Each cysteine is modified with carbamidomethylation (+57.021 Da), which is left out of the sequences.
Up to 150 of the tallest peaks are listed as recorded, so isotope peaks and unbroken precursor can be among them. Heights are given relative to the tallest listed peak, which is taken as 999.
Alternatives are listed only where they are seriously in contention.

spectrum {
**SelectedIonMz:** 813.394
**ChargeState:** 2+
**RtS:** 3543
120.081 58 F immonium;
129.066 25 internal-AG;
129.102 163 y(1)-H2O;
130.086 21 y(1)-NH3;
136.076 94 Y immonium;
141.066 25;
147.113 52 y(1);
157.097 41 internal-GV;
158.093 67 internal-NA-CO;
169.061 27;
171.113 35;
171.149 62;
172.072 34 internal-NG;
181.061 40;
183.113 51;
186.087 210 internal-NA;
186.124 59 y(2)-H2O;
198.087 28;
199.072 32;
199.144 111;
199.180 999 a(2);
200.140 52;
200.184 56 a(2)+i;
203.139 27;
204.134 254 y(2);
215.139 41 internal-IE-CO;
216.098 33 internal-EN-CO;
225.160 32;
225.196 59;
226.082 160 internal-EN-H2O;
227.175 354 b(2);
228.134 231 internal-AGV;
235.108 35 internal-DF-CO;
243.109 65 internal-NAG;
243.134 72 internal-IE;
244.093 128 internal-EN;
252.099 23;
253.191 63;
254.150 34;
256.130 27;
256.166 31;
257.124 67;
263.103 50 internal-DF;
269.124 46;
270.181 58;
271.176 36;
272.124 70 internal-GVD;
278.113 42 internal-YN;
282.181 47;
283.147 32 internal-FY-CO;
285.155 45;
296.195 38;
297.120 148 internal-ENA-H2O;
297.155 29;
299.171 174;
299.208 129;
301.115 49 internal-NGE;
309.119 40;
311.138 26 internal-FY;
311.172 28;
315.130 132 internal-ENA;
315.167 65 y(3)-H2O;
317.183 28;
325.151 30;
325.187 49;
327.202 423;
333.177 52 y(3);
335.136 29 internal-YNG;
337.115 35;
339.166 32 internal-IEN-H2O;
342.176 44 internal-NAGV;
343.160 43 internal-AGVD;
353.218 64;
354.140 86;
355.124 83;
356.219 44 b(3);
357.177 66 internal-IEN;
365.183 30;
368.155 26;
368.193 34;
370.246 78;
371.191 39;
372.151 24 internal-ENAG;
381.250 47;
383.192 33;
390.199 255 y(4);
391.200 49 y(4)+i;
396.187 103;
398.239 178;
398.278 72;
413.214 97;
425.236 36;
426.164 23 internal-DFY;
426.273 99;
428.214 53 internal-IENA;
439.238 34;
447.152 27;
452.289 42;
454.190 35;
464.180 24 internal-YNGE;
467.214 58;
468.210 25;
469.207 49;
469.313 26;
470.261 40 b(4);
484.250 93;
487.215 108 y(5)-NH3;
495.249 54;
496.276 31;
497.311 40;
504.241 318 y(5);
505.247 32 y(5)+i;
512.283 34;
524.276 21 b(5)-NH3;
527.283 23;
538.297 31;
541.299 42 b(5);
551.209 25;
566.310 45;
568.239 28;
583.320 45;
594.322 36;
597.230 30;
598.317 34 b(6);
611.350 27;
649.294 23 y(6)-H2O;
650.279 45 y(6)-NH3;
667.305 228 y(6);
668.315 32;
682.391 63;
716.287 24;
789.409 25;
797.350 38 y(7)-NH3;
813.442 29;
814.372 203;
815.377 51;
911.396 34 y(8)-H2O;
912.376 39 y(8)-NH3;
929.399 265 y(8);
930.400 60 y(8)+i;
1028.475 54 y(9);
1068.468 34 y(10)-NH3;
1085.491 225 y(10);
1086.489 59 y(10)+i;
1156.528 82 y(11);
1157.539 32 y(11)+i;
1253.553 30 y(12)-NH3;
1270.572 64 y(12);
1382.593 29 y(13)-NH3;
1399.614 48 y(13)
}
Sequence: LIENAGVDFYNGEGK, probability 0.99
Formula: C72H108N18O25
Explained intensity: 60%
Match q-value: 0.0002
Protein: Dihydrolipoyl dehydrogenase (lpdA, Q73M80)
Location: 97-111
Organism: Treponema denticola
Order not shown by the fragments: D8-F9

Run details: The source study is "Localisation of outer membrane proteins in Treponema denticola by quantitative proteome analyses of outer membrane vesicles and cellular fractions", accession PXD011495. organism=Treponema denticola ATCC 35405. Experimental condition: strain: ATCC 35405. The proteins were cleaved with trypsin. Mass spectrometer: Q Exactive.